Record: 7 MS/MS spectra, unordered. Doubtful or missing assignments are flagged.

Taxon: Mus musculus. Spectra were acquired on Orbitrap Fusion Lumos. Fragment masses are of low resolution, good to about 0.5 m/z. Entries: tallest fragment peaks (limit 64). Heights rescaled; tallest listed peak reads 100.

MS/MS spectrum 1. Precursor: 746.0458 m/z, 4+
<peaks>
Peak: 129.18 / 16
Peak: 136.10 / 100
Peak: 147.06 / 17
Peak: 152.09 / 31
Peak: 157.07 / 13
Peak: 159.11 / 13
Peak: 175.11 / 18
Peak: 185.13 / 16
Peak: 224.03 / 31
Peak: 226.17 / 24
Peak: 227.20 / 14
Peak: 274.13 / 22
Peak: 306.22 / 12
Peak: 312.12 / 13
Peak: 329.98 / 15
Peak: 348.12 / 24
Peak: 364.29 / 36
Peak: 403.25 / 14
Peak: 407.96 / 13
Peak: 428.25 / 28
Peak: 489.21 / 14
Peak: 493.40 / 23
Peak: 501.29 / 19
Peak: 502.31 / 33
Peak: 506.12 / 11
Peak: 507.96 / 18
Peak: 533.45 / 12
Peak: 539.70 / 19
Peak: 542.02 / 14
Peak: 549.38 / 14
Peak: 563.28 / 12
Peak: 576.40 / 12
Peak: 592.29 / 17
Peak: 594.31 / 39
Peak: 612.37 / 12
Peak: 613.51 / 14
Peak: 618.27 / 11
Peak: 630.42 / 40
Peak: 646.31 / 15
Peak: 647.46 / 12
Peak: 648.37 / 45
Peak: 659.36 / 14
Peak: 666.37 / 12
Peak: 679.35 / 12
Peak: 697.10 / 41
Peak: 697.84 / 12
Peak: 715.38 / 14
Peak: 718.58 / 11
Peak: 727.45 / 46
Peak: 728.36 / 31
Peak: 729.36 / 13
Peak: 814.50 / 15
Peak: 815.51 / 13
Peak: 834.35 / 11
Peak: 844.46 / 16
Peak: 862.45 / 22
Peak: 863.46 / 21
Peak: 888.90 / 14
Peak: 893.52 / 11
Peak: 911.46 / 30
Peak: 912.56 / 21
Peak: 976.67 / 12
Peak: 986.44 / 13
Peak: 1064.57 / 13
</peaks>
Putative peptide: no confident match
Observed mass: 2980.154 Da

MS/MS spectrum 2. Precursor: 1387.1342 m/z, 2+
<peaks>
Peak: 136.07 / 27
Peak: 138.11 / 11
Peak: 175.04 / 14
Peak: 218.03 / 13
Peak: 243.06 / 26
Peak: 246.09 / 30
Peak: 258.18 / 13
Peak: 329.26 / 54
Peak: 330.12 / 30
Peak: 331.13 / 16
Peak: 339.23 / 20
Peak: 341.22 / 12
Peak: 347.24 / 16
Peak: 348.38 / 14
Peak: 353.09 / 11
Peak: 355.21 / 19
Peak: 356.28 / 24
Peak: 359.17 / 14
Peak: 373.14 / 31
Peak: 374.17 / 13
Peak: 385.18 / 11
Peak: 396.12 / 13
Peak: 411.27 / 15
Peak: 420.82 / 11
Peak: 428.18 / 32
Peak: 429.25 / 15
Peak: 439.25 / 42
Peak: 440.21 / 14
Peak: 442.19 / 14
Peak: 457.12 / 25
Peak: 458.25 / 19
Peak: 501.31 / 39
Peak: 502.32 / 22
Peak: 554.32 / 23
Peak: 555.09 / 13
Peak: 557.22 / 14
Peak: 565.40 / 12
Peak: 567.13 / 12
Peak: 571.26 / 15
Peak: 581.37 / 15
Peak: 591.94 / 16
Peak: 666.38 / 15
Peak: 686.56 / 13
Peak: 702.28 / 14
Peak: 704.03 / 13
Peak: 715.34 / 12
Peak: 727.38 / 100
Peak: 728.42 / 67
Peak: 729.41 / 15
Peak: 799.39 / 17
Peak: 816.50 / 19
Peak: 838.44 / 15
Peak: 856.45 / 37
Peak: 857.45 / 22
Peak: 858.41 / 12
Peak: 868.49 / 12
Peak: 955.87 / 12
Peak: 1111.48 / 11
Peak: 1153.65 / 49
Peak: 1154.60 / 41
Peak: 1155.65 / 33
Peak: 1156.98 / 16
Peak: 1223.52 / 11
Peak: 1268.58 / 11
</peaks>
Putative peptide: no peptide assigned
Observed mass: 2772.254 Da

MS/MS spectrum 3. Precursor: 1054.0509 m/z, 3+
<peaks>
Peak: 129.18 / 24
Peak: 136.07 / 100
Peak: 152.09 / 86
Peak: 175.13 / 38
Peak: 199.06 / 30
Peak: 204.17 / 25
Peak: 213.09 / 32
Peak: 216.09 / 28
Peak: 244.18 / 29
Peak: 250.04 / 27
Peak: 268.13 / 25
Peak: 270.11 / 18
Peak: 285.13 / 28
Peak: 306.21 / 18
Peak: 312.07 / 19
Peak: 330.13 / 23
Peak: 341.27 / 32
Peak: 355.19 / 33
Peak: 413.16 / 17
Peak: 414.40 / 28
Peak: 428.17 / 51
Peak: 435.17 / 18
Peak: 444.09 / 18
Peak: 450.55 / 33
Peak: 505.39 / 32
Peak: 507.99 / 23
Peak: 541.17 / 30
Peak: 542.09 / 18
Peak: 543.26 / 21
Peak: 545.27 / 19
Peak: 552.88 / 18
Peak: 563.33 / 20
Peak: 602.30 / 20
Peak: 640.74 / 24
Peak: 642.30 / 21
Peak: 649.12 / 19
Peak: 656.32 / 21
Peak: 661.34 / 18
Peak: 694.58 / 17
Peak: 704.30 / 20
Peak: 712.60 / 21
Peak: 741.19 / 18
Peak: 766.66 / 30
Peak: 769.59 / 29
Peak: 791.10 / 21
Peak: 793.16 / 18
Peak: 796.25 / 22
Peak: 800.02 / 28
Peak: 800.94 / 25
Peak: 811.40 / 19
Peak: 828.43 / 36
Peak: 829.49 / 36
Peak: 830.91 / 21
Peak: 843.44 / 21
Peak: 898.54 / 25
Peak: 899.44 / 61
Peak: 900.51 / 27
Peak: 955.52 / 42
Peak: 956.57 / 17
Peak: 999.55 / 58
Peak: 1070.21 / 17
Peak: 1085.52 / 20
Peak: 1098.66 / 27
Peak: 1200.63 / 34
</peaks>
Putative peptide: unassigned
Observed mass: 3159.131 Da

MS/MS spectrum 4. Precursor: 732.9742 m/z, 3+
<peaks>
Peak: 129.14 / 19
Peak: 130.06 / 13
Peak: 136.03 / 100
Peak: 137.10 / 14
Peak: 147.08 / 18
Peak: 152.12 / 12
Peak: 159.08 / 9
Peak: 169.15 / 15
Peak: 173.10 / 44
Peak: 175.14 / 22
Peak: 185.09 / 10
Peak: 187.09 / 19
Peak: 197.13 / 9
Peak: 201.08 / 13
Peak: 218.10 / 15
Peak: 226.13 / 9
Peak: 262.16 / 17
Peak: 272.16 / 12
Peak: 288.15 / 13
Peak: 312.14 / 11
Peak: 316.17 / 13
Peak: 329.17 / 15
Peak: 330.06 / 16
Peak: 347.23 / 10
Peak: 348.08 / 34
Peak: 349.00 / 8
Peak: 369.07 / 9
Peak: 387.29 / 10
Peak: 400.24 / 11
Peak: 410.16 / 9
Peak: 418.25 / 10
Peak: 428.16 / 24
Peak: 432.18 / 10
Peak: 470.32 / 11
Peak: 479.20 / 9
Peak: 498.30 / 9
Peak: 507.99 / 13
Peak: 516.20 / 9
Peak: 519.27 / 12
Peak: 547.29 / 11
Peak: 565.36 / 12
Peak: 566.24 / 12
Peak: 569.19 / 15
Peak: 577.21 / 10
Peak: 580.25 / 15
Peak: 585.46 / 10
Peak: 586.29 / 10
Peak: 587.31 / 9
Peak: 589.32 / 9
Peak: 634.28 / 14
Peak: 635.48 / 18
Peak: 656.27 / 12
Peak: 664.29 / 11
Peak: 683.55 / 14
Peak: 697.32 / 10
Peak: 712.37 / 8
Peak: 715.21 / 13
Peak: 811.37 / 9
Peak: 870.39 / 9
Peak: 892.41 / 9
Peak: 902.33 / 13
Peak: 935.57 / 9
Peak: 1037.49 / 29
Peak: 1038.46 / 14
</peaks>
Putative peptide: not identified
Observed mass: 2195.901 Da

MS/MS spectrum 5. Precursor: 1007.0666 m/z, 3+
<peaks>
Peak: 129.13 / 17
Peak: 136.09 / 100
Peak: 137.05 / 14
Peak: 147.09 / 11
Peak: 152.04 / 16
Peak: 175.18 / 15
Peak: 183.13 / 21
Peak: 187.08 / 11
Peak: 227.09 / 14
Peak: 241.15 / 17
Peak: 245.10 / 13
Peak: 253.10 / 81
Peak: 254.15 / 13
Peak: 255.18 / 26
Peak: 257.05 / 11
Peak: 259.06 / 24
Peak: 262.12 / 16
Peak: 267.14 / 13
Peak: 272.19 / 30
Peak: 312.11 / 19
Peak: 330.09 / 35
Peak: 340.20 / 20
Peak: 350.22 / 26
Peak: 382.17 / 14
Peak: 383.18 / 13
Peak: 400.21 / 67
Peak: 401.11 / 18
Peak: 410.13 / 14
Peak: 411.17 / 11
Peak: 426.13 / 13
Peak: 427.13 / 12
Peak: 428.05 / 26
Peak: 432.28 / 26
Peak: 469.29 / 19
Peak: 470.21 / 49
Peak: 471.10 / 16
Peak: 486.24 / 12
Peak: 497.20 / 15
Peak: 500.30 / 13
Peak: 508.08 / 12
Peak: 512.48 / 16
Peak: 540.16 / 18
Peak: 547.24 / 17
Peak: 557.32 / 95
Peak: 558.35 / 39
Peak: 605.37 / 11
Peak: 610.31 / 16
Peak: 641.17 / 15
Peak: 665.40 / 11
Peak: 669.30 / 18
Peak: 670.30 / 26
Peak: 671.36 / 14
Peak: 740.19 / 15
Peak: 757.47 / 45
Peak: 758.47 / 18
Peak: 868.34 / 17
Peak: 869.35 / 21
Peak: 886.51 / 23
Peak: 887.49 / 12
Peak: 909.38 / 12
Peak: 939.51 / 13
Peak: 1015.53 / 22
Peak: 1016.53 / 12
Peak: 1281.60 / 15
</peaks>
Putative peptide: DHFPIEEAEEEDTS[+79.9663]S[+79.9663]QEESISPTPR
Probability correct: 40%
Close rivals: DHFPIEEAEEEDT[+79.9663]SS[+79.9663]QEESISPTPR, 30%; DHFPIEEAEEEDT[+79.9663]S[+79.9663]SQEESISPTPR, 30%
Observed mass: 3018.178 Da
What each peak is, assuming the first:
mz,ion
175.18,y1
272.19,y2
187.08,y3 2+
470.21,y4
557.32,y5
670.30,y6
757.47,y7
886.51,y8
1015.53,y9
253.10,b2
400.21,b3
497.20,b4
610.31,b5
868.34,b7
939.51,b8
255.18,y2-NH3
382.17,b3-H2O
401.11,b3 iso1
471.10,y4 iso1
558.35,y5 iso1
671.36,y6 iso1
758.47,y7 iso1
887.49,y8 iso1
1016.53,y9 iso1

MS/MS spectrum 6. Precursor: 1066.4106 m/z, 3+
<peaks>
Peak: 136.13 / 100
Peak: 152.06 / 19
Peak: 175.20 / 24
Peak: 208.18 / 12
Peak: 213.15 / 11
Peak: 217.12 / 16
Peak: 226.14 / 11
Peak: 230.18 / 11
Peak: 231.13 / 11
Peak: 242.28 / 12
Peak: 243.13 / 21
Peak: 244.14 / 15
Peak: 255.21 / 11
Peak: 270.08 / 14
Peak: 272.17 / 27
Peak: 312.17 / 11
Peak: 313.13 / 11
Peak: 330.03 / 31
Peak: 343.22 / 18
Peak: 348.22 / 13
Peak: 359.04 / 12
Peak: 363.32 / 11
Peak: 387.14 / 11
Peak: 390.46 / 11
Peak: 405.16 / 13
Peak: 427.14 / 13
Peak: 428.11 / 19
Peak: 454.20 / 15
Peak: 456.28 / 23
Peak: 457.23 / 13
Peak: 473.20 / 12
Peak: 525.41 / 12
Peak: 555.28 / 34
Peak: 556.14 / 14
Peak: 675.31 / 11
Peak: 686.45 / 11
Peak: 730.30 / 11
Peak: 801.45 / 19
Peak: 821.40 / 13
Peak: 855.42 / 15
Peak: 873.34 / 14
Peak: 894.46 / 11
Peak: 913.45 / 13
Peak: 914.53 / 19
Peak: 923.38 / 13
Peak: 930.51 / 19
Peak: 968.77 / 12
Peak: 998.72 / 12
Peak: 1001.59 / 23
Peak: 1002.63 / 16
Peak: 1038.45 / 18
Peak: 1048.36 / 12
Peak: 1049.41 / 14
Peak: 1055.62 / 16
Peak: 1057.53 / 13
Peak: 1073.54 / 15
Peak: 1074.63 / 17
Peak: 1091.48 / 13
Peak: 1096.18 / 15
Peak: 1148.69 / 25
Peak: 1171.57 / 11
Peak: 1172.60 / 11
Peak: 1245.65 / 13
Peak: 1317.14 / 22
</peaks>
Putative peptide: unknown
Observed mass: 3196.210 Da

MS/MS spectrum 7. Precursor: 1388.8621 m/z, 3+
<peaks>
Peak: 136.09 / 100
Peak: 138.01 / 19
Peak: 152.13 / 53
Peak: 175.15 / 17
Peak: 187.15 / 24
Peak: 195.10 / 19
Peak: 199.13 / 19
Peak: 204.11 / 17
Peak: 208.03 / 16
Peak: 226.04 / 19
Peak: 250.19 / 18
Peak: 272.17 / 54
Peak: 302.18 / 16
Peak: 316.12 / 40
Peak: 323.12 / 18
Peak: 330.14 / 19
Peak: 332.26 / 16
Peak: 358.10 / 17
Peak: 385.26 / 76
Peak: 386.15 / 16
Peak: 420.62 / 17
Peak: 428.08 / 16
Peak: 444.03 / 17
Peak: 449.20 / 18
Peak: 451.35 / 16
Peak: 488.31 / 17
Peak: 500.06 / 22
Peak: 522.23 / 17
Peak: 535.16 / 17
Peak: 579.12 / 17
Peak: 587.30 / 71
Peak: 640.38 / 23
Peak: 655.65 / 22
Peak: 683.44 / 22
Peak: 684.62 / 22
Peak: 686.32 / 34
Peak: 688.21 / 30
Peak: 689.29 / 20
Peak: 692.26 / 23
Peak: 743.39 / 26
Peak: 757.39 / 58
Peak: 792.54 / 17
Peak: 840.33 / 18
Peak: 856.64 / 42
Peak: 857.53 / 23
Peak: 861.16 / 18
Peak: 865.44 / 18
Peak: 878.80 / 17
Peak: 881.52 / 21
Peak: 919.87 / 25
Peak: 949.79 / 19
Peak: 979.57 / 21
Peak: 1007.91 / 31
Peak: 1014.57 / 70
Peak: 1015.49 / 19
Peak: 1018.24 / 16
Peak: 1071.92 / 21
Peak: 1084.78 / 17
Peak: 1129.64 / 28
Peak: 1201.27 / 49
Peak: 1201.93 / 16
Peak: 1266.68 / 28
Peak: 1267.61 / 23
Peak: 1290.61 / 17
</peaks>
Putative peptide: no peptide assigned
Observed mass: 4163.564 Da